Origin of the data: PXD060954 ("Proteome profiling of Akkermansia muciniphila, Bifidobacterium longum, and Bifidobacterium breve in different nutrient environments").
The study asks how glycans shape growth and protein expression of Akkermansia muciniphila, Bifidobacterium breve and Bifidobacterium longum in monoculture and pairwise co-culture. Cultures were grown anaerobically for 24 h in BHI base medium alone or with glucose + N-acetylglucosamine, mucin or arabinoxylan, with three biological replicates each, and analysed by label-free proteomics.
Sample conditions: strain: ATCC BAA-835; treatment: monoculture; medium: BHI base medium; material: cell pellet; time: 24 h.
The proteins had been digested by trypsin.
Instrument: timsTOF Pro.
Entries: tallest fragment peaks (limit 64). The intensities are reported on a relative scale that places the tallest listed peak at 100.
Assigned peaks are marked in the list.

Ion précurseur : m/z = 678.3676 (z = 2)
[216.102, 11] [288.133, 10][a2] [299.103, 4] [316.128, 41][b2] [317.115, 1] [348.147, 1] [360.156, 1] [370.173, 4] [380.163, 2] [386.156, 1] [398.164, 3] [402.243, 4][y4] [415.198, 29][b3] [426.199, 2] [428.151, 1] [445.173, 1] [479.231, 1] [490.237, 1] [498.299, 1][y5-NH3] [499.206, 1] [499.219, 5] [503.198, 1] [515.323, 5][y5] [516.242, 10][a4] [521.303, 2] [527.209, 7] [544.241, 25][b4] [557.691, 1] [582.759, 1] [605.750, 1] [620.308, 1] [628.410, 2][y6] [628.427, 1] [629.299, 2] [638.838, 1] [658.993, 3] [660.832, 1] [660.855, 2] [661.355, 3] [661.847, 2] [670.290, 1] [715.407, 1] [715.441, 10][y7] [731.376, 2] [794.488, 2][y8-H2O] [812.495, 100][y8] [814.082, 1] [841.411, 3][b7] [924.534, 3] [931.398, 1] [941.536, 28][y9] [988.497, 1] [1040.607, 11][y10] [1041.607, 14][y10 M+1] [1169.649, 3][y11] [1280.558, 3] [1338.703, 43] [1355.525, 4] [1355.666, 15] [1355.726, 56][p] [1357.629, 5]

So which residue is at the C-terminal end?
Arginine (R)

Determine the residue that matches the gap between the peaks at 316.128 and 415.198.
The observed gap, 99.070, agrees with the residue mass of valine (V), 99.068.

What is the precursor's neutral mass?
Computed: 1354.721 Da. Method: (m/z − 1.00728) × 2.

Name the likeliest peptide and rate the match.
WEVEPSLLAGVR (confidence 0.99)

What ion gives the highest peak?
The peak at m/z 812.495 is assigned to y8, which represents the last 8 residues (PSLLAGVR), charge 1+.

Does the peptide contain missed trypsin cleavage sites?
No missed cleavages.

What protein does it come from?
F0F1-type ATP synthase delta subunit-like protein (Amuc_0509, B2UNX7), residues 96 to 107.

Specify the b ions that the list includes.
b2, b3, b4 and b7.